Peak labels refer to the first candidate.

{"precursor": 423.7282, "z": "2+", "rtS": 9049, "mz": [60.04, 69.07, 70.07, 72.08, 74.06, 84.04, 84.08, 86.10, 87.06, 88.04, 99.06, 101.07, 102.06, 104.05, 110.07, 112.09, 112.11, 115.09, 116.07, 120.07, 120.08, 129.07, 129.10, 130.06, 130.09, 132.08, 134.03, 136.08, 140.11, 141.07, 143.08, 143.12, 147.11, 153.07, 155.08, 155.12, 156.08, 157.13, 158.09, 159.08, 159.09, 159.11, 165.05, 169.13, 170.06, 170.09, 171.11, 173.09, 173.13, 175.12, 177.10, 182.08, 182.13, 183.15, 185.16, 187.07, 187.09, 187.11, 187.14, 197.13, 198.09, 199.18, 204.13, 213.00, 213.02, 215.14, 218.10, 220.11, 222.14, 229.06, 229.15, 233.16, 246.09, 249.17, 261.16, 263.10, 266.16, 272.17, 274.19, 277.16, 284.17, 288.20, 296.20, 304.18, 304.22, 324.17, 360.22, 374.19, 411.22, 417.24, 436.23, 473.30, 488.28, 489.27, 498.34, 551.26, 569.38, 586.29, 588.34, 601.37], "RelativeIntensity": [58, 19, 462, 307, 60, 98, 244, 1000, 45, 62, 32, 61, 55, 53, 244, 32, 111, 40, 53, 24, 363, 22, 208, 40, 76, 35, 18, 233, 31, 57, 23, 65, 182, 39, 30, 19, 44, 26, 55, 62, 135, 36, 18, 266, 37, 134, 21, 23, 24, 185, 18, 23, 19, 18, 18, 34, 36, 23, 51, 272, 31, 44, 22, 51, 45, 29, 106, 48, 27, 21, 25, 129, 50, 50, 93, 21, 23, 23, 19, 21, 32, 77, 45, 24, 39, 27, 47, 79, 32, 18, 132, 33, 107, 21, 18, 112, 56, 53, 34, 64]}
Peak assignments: 175.12 y1, 288.20 y2, 417.24 y3, 488.28 y4, 601.37 y5, 246.09 b2, 158.09 y1-NH3, 229.06 b2-NH3, 87.06 a1, 218.10 a2, 84.04 immonium E-H2O, 86.10 immonium L/I, 102.06 immonium E, 104.05 immonium M, 112.09 immonium R-NH3
Candidates: {"NMIAELR": 0.95}
Mods: none | Elemental formula: C35H63N11O11S | Theoretical neutral mass: 845.4429 Da | Error: -1.3 ppm | Residues whose order the peaks leave open: N1-M2

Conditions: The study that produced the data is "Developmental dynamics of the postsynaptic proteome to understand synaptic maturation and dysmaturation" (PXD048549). Organisms in this study: Callithrix jacchus and Mus musculus. Experimental condition: health: normal; time: adult; extract: postsynaptic density fraction. enzyme=trypsin. Fragmentation was carried out by HCD, with Q Exactive HF-X as the instrument.